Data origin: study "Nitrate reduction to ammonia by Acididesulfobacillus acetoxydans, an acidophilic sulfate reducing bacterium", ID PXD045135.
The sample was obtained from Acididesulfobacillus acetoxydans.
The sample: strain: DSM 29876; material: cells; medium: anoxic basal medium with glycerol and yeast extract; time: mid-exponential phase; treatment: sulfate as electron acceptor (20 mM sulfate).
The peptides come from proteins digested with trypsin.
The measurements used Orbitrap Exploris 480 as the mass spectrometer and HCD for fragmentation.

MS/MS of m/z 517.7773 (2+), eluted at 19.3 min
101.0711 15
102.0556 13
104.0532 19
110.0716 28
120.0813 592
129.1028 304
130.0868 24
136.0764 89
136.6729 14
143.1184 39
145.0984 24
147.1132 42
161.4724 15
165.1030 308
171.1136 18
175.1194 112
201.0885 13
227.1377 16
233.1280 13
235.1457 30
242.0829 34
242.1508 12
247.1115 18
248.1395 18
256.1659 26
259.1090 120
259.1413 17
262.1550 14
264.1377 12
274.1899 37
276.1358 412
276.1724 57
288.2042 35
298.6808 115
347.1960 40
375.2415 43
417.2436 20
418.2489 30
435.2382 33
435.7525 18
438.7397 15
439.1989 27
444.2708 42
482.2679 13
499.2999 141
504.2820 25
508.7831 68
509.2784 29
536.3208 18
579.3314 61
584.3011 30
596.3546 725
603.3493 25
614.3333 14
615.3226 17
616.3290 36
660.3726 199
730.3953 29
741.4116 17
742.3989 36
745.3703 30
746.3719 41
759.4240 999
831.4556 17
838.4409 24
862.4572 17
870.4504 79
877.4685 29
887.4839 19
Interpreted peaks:
* 175.1194 = y1
* 288.2042 = y2
* 499.2999 = y4
* 596.3546 = y5
* 298.6808 = y5++
* 759.4240 = y6
* 887.4839 = y7
* 276.1358 = b2
* 439.1989 = b3
* 482.2679 = y4-NH3
* 579.3314 = y5-NH3
* 742.3989 = y6-NH3
* 870.4504 = y7-NH3
* 259.1090 = b2-NH3
* 248.1395 = a2
* 101.0711 = Q immonium
* 120.0813 = F immonium
* 136.0764 = Y immonium
Top candidate: FQYPPNIR (99%)
PTMs: none
Formula: C49H71N13O12
Share of listed intensity explained: 64%
Protein: Methyl-viologen-reducing hydrogenase, delta subunit (DEACI_4126, A0A8S0VYR2)
Position in protein: 36-43
Taxon: Acididesulfobacillus acetoxydans
Precursor neutral mass: 1033.540 Da
Stretches of unproven order: P5-N6